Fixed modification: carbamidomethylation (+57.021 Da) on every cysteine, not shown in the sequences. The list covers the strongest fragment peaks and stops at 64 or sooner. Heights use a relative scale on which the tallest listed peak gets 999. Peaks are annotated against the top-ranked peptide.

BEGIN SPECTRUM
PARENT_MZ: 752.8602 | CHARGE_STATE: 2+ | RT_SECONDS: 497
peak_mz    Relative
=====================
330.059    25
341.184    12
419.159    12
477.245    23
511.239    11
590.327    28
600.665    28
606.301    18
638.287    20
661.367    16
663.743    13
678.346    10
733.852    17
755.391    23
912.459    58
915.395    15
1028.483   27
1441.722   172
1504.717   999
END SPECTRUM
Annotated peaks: {"y4": 477.245, "y5": 590.327, "y11^2": 638.287, "y6": 661.367, "y8": 912.459, "b8": 915.395, "b9": 1028.483, "prec": 1504.717}
Rank 1: TKDM[Oxidation]THNAISNTR (confidence 90%)
Modifications: oxidation on M4
Formula: C59H101N21O23S
Error: -2.8 ppm
Backbone bonds with an ion: 5 of 12
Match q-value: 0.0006
Protein's organism: Caulobacter vibrioides
Precursor neutral mass: 1503.706 Da

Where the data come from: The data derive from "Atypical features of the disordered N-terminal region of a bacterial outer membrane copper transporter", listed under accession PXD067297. The biological material was derived from Caulobacter vibrioides NA1000. Experimental condition: strain: NA1000; medium: PYE. enzyme=trypsin. Spectrometer: timsTOF Pro.